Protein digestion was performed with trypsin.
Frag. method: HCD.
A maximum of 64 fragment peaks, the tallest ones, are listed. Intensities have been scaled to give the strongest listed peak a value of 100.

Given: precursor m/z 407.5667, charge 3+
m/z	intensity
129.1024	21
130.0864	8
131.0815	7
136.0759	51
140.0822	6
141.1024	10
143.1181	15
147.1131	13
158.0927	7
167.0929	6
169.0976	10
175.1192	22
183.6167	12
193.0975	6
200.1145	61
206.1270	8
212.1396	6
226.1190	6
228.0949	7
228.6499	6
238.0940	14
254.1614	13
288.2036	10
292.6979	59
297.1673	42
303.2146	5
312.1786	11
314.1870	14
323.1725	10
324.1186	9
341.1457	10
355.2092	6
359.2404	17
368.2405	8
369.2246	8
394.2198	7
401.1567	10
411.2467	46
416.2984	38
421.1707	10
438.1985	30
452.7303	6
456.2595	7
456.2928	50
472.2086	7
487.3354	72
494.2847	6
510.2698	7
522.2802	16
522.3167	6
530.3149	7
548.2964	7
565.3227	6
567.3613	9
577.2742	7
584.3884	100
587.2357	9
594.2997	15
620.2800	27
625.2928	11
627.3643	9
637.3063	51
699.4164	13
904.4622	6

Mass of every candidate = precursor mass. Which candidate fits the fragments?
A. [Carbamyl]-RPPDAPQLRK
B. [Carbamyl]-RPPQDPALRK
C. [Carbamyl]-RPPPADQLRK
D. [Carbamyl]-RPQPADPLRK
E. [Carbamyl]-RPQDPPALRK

B, which is [Carbamyl]-RPPQDPALRK. Match counts for b and y ions: 6 for A, 12 for B, 6 for C, 7 for D and 9 for E.

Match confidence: almost certain, 99%
Peak labels: 129.1024 is y1-H2O; 130.0864 is y1-NH3; 140.0822 is b2-H2O++; 141.1024 is PA-CO internal; 147.1131 is y1; 169.0976 is PA internal; 200.1145 is b1; 226.1190 is PQ internal; 292.6979 is y5++; 297.1673 is b2; 303.2146 is y2; 323.1725 is PPQ internal; 341.1457 is PQD internal; 394.2198 is b3; 416.2984 is y3; 438.1985 is PPQD internal; 487.3354 is y4; 494.2847 is a4; 522.2802 is b4; 567.3613 is y5-NH3; 584.3884 is y5; 620.2800 is b5-NH3; 637.3063 is b5; 699.4164 is y6